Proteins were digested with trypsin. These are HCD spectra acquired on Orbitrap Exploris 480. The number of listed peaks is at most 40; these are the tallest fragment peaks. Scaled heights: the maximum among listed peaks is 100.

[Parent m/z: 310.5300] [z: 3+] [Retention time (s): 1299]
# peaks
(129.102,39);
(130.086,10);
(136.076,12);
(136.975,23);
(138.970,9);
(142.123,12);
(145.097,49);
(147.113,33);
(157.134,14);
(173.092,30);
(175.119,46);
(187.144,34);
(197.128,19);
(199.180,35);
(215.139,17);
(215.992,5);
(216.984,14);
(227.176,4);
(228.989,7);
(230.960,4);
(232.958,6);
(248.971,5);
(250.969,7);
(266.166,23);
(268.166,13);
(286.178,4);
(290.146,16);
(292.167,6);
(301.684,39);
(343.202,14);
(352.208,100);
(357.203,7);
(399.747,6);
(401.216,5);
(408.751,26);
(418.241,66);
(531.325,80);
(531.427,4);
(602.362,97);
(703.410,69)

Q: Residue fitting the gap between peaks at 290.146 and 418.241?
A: The spacing of 128.095 matches lysine (K), whose residue mass is 128.095.

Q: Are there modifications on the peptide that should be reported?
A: No.

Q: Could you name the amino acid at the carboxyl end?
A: Arginine [R].

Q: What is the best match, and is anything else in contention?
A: IITAIKDR - 0.99

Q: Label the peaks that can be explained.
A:
175.12 y1+
290.15 y2+
418.24 y3+
531.33 y4+
266.17 y4++
602.36 y5+
301.68 y5++
703.41 y6+
352.21 y6++
408.75 y7++
227.18 b2+
401.22 y3-NH3+
343.20 y6-H2O++
399.75 y7-H2O++
199.18 a2+
145.10 internal-TA-CO
173.09 internal-TA
187.14 internal-IT-CO
197.13 internal-IT-H2O
215.14 internal-IT
268.17 internal-ITA-H2O
286.18 internal-ITA

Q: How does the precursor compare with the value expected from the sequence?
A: Theory gives m/z 310.5308; the error is then -2.6 ppm.

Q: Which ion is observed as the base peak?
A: For m/z 352.208, the assignment is y6++: the last 6 residues (TAIKDR), charge 2+.

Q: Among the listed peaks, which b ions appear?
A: b2.

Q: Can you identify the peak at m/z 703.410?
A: The peak at m/z 703.410 belongs to y6+, i.e. the last 6 residues (TAIKDR), charge 1+.